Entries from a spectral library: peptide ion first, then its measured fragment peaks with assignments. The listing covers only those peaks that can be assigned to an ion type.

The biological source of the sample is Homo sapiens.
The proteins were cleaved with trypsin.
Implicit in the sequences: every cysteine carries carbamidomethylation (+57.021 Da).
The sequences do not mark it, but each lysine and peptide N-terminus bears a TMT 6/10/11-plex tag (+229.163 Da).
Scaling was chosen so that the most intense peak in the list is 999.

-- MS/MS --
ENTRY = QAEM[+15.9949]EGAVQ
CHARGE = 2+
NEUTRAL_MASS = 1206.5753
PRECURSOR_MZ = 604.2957
mass/charge  Int.         annotation
======================================
147.0763     999          y1
187.0713     41           internal EG
228.1338     24           y2-18
229.1179     55           y2-17
230.1699     92           tag ion
246.1445     333          y2
258.1079     22           internal EGA
259.0745     32           internal EM[+15.9949]-18
277.0849     97           internal EM[+15.9949]
316.0953     11           internal M[+15.9949]EG-18
330.2331     32           a1
334.1062     46           internal M[+15.9949]EG
358.2282     152          b1
401.2703     19           a2
429.2652     174          b2
530.3135     37           a3
540.2979     11           b3-18
558.3079     386          b3
641.3452     51           b4-64
687.3325     37           b4-18
705.3430     103          b4
770.3874     53           b5-64
827.4084     128          b6-64
834.3855     39           b5
891.4067     124          b6
898.4459     143          b7-64
934.4507     86           a7
962.4438     223          b7
997.5137     45           b8-64
1033.5168    10           a8
1061.5114    55           b8
Confidence: 0.99

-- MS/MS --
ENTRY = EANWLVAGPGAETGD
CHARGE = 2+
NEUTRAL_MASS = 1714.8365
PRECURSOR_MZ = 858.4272
mass/charge  Int.         annotation
======================================
191.0660     86           y2
230.1696     176          tag ion
292.1133     151          y3
331.2169     84           a1
359.2117     154          b1
430.2495     103          b2
544.2919     415          b3
628.2548     90           y7-18
646.2673     358          y7
685.2783     98           y8-18
702.3762     251          a4
703.2882     404          y8
730.3691     539          b4
774.3259     216          y9
815.4608     84           a5
843.4545     999          b5
942.5233     788          b6
1013.5601    481          b7
1070.5820    238          b8
1715.8342    115          p
Confidence: 0.99

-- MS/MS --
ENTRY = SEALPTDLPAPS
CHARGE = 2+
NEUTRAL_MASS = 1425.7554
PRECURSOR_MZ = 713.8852
mass/charge  Int.         annotation
======================================
185.0918     44           y2-18
203.1025     999          y2
230.1700     118          tag ion
274.1391     17           y3
296.1234     20           internal PTD-18
314.1343     89           internal PTD
371.1924     126          y4
446.2442     121          b2
489.2885     18           a3
517.2811     289          b3
595.3094     15           internal PTDLPA
602.3706     43           a4
630.3657     430          b4
828.4653     19           b6
943.4929     320          b7
1056.5764    203          b8
1224.6646    65           b10
1426.7593    52           p
1427.7604    62           p 13C
Confidence: 0.99

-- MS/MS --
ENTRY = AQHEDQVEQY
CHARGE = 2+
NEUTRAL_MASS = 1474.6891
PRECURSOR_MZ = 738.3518
mass/charge  Int.         annotation
======================================
136.0756     23           Y immonium
182.0809     130          y1
230.1698     91           tag ion
292.1285     223          y2-18
293.1126     195          y2-17
301.2066     56           b1
405.7001     462          b5^2
421.1698     23           y3-18
422.1552     20           y3-17
429.2651     209          b2
439.1801     19           y3
460.7242     74           b6-18^2
469.7294     999          b6^2
510.2604     18           b7-18^2
519.2635     205          b7^2
538.3293     67           a3
566.3239     140          b3
583.7849     282          b8^2
647.8144     80           b9^2
667.3721     21           a4
695.3671     80           b4
729.8436     19           p-17^2
730.3411     20           p-17^2 13C
810.3926     187          b5
938.4537     179          b6
1037.5188    83           b7
1166.5613    65           b8
Confidence: 0.99